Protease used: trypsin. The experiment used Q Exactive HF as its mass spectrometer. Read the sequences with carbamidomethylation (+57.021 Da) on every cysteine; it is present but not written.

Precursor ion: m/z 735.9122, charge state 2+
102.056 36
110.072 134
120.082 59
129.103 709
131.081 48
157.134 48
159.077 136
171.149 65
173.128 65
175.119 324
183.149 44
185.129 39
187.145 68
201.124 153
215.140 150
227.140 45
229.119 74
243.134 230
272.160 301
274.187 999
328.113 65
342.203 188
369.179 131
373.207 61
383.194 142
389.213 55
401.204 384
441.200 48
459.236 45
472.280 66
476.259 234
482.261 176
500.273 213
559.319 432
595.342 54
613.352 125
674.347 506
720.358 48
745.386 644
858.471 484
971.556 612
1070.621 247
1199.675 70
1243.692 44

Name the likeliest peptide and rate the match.
SAIEVLLAN(deam)GIDVR
Certainty: very strong

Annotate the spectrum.
274.19	y2
745.39	y7
971.56	y9
674.35	y6
858.47	y8
559.32	y5
401.20	b4
175.12	y1
272.16	b3
1070.62	y10
243.13	internal IE
500.27	b5
342.20	internal IEV
482.26	b5-H2O
201.12	internal EV-CO
215.14	internal IE-CO
383.19	b4-H2O
159.08	b2
613.35	b6
229.12	internal EV
1199.68	y11
472.28	a5
373.21	a4
389.21	y3
595.34	b6-H2O
131.08	a2
157.13	internal AI-CO
185.13	internal AI
102.06	imm. E

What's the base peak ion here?
m/z: 274.187 | Ion: y2 | Description: the last 2 residues (VR), charge 1+

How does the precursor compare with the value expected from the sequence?
m/z calculated: 735.9118. Resulting error: +0.6 ppm.